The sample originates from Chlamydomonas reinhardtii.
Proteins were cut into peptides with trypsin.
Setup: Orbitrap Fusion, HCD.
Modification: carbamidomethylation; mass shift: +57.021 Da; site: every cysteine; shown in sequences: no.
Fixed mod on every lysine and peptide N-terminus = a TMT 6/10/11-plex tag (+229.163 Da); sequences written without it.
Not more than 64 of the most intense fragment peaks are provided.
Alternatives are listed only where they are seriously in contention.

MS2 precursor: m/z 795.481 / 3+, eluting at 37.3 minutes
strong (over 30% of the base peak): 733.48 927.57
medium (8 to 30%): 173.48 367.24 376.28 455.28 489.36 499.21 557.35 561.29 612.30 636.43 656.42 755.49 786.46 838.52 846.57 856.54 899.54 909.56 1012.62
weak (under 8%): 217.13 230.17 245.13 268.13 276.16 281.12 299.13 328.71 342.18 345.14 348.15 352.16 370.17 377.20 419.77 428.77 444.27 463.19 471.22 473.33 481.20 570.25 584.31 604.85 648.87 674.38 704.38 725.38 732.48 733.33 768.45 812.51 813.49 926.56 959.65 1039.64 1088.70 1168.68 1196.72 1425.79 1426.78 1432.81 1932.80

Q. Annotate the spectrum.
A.
217.13 int. PF-CO
230.17 tag ion
245.13 int. PF
299.13 int. PGSG
345.14 int. SGAE
367.24 y4++
370.17 int. PGSGA
376.28 y1+
444.27 b2+
489.36 y2+
499.21 int. PGSGAE
557.35 b3+
636.43 y3+
656.42 b4+
733.48 y4+
755.49 b5+
838.52 b6-H2O+
846.57 y5+
856.54 b6+
909.56 b7-H2O+
927.57 b7+
959.65 y6+
1088.70 y7+
1168.68 b10+

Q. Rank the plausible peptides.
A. DVLVVTAPGSGAEIIPFLK (prob. 99%)